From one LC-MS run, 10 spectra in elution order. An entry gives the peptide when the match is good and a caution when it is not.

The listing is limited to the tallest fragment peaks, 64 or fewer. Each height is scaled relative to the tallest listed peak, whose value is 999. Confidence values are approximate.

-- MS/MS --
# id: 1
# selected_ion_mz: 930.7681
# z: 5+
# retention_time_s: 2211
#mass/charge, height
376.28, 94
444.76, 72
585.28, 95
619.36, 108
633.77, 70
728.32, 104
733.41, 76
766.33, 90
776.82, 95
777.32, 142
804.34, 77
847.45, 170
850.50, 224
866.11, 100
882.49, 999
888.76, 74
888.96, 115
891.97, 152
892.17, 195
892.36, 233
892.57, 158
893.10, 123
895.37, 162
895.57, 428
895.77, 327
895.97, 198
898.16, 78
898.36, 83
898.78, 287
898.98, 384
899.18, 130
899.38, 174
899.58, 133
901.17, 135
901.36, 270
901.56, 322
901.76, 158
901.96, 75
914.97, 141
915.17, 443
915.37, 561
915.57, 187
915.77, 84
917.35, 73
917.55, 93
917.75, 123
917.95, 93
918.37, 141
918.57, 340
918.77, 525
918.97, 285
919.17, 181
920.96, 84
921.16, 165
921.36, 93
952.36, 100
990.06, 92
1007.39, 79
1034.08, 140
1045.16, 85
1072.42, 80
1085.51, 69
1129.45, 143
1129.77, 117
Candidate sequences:
1. [TMT6plex]-HNNFNNNHM[Oxidation]NNYNGHNNNNNDDDDNGDHS[Phospho]DNNNEK[TMT6plex] (0.60)
2. something else (0.40)
Assignments: 376.28 -> y1 | 619.36 -> y3 | 633.77 -> y8²⁺ | 733.41 -> y4 | 776.82 -> y11²⁺ | 777.32 -> y11²⁺+i | 847.45 -> y5 | 918.37 -> b21³⁺

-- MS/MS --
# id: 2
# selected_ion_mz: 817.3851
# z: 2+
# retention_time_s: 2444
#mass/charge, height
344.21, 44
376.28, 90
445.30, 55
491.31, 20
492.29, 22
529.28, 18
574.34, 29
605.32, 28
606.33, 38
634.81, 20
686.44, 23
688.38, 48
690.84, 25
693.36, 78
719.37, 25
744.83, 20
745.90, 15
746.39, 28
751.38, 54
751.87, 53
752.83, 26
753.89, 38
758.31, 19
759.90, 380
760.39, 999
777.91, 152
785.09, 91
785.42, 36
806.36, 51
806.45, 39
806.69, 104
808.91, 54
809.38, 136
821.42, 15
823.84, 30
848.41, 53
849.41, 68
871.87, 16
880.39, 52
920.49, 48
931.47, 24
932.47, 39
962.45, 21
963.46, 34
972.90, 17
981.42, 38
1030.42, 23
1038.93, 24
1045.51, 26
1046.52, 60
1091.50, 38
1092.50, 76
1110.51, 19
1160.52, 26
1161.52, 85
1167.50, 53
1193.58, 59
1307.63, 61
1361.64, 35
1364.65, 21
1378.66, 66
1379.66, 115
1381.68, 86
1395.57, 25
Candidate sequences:
1. [TMT6plex]-NFNNENES[Phospho]K[TMT6plex] (0.90)
Modifications: a TMT 6/10/11-plex tag on the N-terminus, phosphorylation on S8 and a TMT 6/10/11-plex tag on K9 | Molecular formula: C60[13C]8H107N16[15N]2O26P | Protein's organism: Plasmodium falciparum
Assignments: 344.21 -> b1 | 376.28 -> y1 | 445.30 -> y2-H3PO4 | 574.34 -> y3-H3PO4 | 605.32 -> b3 | 688.38 -> y4-H3PO4 | 719.37 -> b4 | 848.41 -> b5 | 931.47 -> y6-H3PO4 | 962.45 -> b6 | 1045.51 -> y7-H3PO4 | 1091.50 -> b7 | 1160.52 -> b8-H3PO4

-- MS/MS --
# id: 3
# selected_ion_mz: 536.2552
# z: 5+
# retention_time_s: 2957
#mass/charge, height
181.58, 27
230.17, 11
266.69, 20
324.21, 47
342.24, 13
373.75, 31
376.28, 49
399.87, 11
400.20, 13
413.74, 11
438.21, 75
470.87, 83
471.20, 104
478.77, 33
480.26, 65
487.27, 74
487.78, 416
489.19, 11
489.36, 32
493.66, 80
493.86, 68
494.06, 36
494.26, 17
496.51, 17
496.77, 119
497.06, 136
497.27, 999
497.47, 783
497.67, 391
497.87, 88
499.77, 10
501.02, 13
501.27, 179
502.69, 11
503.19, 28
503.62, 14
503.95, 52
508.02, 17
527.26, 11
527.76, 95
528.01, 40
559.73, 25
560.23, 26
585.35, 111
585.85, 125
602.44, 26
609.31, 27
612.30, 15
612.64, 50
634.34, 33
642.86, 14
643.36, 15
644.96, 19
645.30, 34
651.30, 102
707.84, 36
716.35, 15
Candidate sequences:
1. [TMT6plex]-IK[TMT6plex]EAAT[Phospho]DDHDNDS[Phospho]DRK[TMT6plex] (0.90)
Modifications: a TMT 6/10/11-plex tag on the N-terminus, a TMT 6/10/11-plex tag on K2, phosphorylation on T6, phosphorylation on S13 and a TMT 6/10/11-plex tag on K16 | Molecular formula: C96[13C]12H178N27[15N]3O44P2 | Protein's organism: Plasmodium falciparum
Assignments: 230.17 -> tag ion | 266.69 -> y2²⁺ | 324.21 -> y3²⁺ | 376.28 -> y1 | 470.87 -> y9³⁺ | 471.20 -> y9³⁺+i | 585.35 -> b7-H3PO4²⁺ | 585.85 -> b7-H3PO4²⁺+i | 634.34 -> b7²⁺ | 642.86 -> b8-H3PO4²⁺ | 643.36 -> b8-H3PO4²⁺+i

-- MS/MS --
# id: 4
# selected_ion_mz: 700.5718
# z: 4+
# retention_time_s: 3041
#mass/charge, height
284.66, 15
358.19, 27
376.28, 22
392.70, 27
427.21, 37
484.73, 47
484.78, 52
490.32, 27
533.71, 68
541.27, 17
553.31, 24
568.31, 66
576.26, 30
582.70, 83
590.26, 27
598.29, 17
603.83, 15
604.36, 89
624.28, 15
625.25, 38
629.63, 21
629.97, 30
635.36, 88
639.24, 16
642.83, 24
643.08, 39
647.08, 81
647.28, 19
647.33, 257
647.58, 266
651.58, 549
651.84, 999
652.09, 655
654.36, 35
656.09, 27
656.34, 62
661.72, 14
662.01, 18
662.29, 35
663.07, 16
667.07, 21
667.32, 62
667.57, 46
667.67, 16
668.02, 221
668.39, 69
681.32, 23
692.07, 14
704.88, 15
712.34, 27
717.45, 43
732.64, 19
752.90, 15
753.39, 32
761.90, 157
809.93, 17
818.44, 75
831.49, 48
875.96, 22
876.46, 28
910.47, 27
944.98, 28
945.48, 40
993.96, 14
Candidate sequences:
1. [TMT6plex]-NSHFS[Phospho]S[Phospho]DINTTTHHNINNK[TMT6plex] (0.99)
Modifications: a TMT 6/10/11-plex tag on the N-terminus, phosphorylation on S5, phosphorylation on S6 and a TMT 6/10/11-plex tag on K19 | Molecular formula: C106[13C]8H179N33[15N]2O43P2 | Protein's organism: Plasmodium falciparum
Assignments: 284.66 -> b3²⁺ | 358.19 -> b4²⁺ | 376.28 -> y1 | 392.70 -> b5-H3PO4²⁺ | 484.78 -> y6²⁺ | 490.32 -> y2 | 533.71 -> b7-H3PO4²⁺ | 553.31 -> y7²⁺ | 568.31 -> b3 | 582.70 -> b7²⁺ | 590.26 -> b8-H3PO4²⁺ | 603.83 -> y8²⁺ | 604.36 -> y3 | 639.24 -> b8²⁺ | 647.28 -> b9-H3PO4²⁺ | 654.36 -> y9²⁺ | 704.88 -> y10²⁺ | 717.45 -> y4 | 732.64 -> b16³⁺ | 752.90 -> y11-H2O²⁺ | 753.39 -> y11-NH3²⁺ | 761.90 -> y11²⁺ | 809.93 -> y12-NH3²⁺ | 818.44 -> y12²⁺ | 831.49 -> y5 | 875.96 -> y13²⁺ | 876.46 -> y13²⁺+i | 910.47 -> y14-H3PO4²⁺ | 993.96 -> y15-H3PO4²⁺

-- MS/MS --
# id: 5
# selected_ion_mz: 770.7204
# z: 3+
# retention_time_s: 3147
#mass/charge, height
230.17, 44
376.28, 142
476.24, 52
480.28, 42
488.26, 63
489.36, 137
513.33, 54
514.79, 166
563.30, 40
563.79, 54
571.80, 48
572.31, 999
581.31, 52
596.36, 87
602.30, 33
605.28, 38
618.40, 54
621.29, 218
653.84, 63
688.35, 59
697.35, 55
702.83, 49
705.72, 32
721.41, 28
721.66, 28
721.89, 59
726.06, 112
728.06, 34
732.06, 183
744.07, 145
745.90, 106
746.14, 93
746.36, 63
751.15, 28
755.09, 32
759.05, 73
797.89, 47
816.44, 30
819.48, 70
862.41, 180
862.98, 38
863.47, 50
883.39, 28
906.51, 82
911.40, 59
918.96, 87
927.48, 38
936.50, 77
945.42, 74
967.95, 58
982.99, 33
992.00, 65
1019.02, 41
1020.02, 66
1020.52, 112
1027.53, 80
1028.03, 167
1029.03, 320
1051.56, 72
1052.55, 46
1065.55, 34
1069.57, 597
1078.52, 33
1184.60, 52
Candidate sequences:
1. [TMT6plex]-EENK[TMT6plex]S[Phospho]DYSSNEIK[TMT6plex] (0.99)
Modifications: a TMT 6/10/11-plex tag on the N-terminus, a TMT 6/10/11-plex tag on K4, phosphorylation on S5 and a TMT 6/10/11-plex tag on K13 | Molecular formula: C87[13C]12H160N20[15N]3O37P | Protein's organism: Plasmodium falciparum
Assignments: 230.17 -> tag ion | 376.28 -> y1 | 480.28 -> b4²⁺ | 488.26 -> b2 | 489.36 -> y2 | 514.79 -> b5-H3PO4²⁺ | 572.31 -> b6-H3PO4²⁺ | 602.30 -> b3 | 618.40 -> y3 | 621.29 -> b6²⁺ | 653.84 -> b7-H3PO4²⁺ | 697.35 -> b8-H3PO4²⁺ | 702.83 -> b7²⁺ | 797.89 -> b10-H3PO4²⁺ | 819.48 -> y5 | 862.41 -> b11-H3PO4²⁺ | 906.51 -> y6 | 911.40 -> b11²⁺ | 918.96 -> b12-H3PO4²⁺ | 927.48 -> y12-H3PO4²⁺ | 967.95 -> b12²⁺ | 1051.56 -> y7-H2O | 1052.55 -> y7-NH3 | 1069.57 -> y7 | 1184.60 -> y8

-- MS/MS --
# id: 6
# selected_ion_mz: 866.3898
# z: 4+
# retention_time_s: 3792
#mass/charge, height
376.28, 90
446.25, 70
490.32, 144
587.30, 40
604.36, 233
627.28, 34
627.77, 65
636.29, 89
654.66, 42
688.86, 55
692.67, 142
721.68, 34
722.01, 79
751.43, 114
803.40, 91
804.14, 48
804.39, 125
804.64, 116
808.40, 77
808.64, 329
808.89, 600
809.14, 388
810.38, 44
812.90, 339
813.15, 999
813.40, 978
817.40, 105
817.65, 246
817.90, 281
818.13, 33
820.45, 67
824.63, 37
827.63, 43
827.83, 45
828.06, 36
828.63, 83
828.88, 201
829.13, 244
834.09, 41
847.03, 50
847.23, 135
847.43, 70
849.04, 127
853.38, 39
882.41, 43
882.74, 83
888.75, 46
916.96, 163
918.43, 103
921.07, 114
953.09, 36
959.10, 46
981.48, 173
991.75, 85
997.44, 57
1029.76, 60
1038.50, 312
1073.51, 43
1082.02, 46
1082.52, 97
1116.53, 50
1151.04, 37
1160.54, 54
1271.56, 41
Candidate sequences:
1. [TMT6plex]-TDTHTNIHNINDNIENSS[Phospho]SQS[Phospho]FNNK[TMT6plex] (0.65)
2. [TMT6plex]-TDTHTNIHNINDNIENSSS[Phospho]QS[Phospho]FNNK[TMT6plex] (0.20)
3. [TMT6plex]-TDTHTNIHNINDNIENS[Phospho]SSQS[Phospho]FNNK[TMT6plex] (0.10)
The site of the modification is ambiguous.
Protein's organism: Plasmodium falciparum
Assignments (best match): 376.28 -> y1 | 446.25 -> b2 | 490.32 -> y2 | 604.36 -> y3 | 654.66 -> b15³⁺ | 688.86 -> b10²⁺ | 692.67 -> b16³⁺ | 721.68 -> b17³⁺ | 722.01 -> b17³⁺+i | 751.43 -> y4 | 803.40 -> b12²⁺ | 820.45 -> y5-H3PO4 | 849.04 -> b20³⁺ | 882.41 -> b6-NH3 | 916.96 -> b14²⁺ | 918.43 -> y5 | 981.48 -> b15²⁺ | 991.75 -> b23³⁺ | 1029.76 -> b24³⁺ | 1038.50 -> b16²⁺ | 1082.02 -> b17²⁺ | 1082.52 -> b17²⁺+i | 1116.53 -> b18-H3PO4²⁺

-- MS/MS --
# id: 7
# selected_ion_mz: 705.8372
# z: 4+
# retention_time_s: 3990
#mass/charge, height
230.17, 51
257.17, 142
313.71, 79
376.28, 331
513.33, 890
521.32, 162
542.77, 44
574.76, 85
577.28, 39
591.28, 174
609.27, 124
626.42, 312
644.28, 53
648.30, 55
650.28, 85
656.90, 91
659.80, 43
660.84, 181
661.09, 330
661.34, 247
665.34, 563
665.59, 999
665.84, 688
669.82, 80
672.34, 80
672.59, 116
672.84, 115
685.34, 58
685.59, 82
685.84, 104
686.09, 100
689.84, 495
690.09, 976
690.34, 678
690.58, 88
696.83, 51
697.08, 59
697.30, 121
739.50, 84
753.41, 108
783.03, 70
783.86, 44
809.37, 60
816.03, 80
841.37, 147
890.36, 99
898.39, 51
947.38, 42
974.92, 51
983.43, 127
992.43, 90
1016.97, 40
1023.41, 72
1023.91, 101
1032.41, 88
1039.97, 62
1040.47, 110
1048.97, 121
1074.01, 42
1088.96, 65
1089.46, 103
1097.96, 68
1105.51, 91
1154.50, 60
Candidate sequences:
1. [TMT6plex]-M[Oxidation]RNEENES[Phospho]TTFDNSTLIHK[TMT6plex] (0.98)
Modifications: a TMT 6/10/11-plex tag on the N-terminus, oxidation on M1, phosphorylation on S8 and a TMT 6/10/11-plex tag on K19 | Molecular formula: C109[13C]8H189N30[15N]2O44PS | Protein's organism: Plasmodium falciparum
Assignments: 230.17 -> tag ion | 257.17 -> y2²⁺ | 313.71 -> y3²⁺ | 376.28 -> y1 | 513.33 -> y2 | 521.32 -> y7²⁺ | 574.76 -> b7²⁺ | 609.27 -> b8-H3PO4²⁺ | 626.42 -> y3 | 659.80 -> b9-H3PO4²⁺ | 689.84 -> precursor-CH4SO⁴⁺ | 690.09 -> precursor-CH4SO⁴⁺+i | 690.34 -> precursor-CH4SO⁴⁺+2i | 739.50 -> y4 | 753.41 -> y11²⁺ | 783.86 -> b11-H3PO4²⁺ | 841.37 -> b12-H3PO4²⁺ | 890.36 -> b12²⁺ | 898.39 -> b13-H3PO4²⁺ | 947.38 -> b13²⁺ | 992.43 -> b15-H3PO4²⁺ | 1032.41 -> b15-H2O²⁺ | 1048.97 -> b16-H3PO4²⁺ | 1088.96 -> b16-H2O²⁺ | 1089.46 -> b16-NH3²⁺ | 1097.96 -> b16²⁺ | 1105.51 -> b17-H3PO4²⁺ | 1154.50 -> b17²⁺

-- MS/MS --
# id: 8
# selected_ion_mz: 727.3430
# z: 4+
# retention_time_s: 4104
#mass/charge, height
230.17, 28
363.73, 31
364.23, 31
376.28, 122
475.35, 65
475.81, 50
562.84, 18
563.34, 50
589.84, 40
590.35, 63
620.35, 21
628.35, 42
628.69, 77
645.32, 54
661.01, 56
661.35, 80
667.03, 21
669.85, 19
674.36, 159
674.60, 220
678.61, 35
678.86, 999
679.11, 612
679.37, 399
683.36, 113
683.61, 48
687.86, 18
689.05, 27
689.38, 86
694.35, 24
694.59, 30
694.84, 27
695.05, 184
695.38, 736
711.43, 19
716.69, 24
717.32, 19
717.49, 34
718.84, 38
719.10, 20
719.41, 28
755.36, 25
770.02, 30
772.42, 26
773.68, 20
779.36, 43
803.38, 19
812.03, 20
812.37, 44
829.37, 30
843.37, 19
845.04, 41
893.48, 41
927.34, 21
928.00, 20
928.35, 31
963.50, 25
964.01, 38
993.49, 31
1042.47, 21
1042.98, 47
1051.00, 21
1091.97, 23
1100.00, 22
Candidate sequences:
1. [TMT6plex]-HYDS[Phospho]DK[TMT6plex]S[Phospho]SEDIIGDNHVK[TMT6plex] (0.45)
2. [TMT6plex]-HYDS[Phospho]DK[TMT6plex]SS[Phospho]EDIIGDNHVK[TMT6plex] (0.35)
3. [TMT6plex]-HYDSDK[TMT6plex]S[Phospho]S[Phospho]EDIIGDNHVK[TMT6plex] (0.10)
The site of the modification is ambiguous.
Protein's organism: Plasmodium falciparum
Assignments (best match): 230.17 -> tag ion | 363.73 -> y4²⁺ | 376.28 -> y1 | 475.35 -> y2 | 562.84 -> y8²⁺ | 620.35 -> y9²⁺ | 645.32 -> b3 | 829.37 -> b5-H3PO4 | 927.34 -> b5

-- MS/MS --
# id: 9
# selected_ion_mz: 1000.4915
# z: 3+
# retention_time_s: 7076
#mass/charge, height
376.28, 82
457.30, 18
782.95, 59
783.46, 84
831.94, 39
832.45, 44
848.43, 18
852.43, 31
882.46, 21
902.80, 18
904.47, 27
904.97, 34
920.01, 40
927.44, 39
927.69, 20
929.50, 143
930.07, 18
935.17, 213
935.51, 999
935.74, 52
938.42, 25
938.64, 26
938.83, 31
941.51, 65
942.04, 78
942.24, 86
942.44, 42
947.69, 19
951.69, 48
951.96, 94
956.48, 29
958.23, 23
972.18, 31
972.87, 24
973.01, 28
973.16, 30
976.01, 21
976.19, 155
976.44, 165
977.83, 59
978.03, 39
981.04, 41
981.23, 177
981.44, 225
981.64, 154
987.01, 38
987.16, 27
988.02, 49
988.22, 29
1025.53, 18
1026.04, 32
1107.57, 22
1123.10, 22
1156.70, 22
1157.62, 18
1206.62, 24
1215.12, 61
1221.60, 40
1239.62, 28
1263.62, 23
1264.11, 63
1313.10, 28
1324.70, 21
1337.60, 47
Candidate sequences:
1. [TMT6plex]-NIQNNS[Phospho]LEDK[TMT6plex]IEIYES[Phospho]DK[TMT6plex] (0.90)
Modifications: a TMT 6/10/11-plex tag on the N-terminus, phosphorylation on S6, a TMT 6/10/11-plex tag on K10, phosphorylation on S16 and a TMT 6/10/11-plex tag on K18 | Molecular formula: C115[13C]12H208N27[15N]3O48P2 | Protein's organism: Plasmodium falciparum
Assignments: 376.28 -> y1 | 457.30 -> b2 | 782.95 -> y9-H3PO4²⁺ | 783.46 -> y9-H3PO4²⁺+i | 831.94 -> y9²⁺ | 832.45 -> y9²⁺+i | 852.43 -> y5-H3PO4 | 882.46 -> b6-H3PO4 | 904.47 -> b11²⁺ | 904.97 -> b11²⁺+i | 920.01 -> b12-H3PO4²⁺ | 1025.53 -> b13²⁺ | 1026.04 -> b13²⁺+i | 1239.62 -> b9-H3PO4 | 1263.62 -> b17-H3PO4²⁺ | 1264.11 -> b17-H3PO4²⁺+i | 1337.60 -> b9

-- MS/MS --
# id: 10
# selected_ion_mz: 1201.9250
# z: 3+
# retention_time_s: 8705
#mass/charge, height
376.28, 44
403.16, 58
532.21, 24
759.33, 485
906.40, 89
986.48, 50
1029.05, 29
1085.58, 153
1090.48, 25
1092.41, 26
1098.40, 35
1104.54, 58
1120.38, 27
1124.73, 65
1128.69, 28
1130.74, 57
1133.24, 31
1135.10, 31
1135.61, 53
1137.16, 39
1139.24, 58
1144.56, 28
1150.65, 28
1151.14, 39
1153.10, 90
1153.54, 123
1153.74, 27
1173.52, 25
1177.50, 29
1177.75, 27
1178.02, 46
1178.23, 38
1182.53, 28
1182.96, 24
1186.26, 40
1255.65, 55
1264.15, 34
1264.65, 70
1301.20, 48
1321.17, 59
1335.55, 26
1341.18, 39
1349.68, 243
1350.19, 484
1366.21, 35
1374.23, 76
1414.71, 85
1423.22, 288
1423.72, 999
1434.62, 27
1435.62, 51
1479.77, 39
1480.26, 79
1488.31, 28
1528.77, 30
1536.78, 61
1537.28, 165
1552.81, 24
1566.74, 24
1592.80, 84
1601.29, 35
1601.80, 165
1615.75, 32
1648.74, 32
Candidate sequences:
1. [Acetyl]-M[Oxidation]NVENIFGNEEVNVEEIEK[TMT6plex]LSNS[Phospho]EIK[TMT6plex] (0.60)
2. [Acetyl]-M[Oxidation]NVENIFGNEEVNVEEIEK[TMT6plex]LS[Phospho]NSEIK[TMT6plex] (0.30)
The site of the modification is ambiguous.
Protein's organism: Plasmodium falciparum
Assignments (best match): 376.28 -> y1 | 403.16 -> b3 | 532.21 -> b4 | 759.33 -> b6 | 906.40 -> b7 | 986.48 -> y6 | 1085.58 -> y14²⁺ | 1135.10 -> y15²⁺ | 1135.61 -> y15²⁺+i | 1255.65 -> y17-NH3²⁺ | 1264.15 -> y17²⁺ | 1264.65 -> y17²⁺+i | 1321.17 -> y18²⁺ | 1335.55 -> b11 | 1341.18 -> y19-NH3²⁺ | 1349.68 -> y19²⁺ | 1350.19 -> y19²⁺+i | 1374.23 -> y20-H3PO4²⁺ | 1414.71 -> y20-NH3²⁺ | 1423.22 -> y20²⁺ | 1434.62 -> b12 | 1479.77 -> y21²⁺ | 1480.26 -> y21²⁺+i | 1536.78 -> y22²⁺ | 1537.28 -> y22²⁺+i | 1592.80 -> y23-NH3²⁺ | 1601.29 -> y23²⁺

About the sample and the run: The specimen is from Plasmodium falciparum 3D7. Sample conditions: strain: 3D7 DiCre PP7-HA:loxP; material: schizonts (saponin-lysed parasite pellet); medium: RPMI 1640 with Albumax II in human erythrocytes; extract: SMOAC phosphopeptide enrichment, basic reversed-phase fractionation; tmt channels: vehicle (DMSO) vs rapamycin-induced PP7 disruption, 5 each; fraction: fraction 4. The proteins underwent trypsin digestion. The spectra come from Orbitrap Eclipse, and fragmentation was by CID.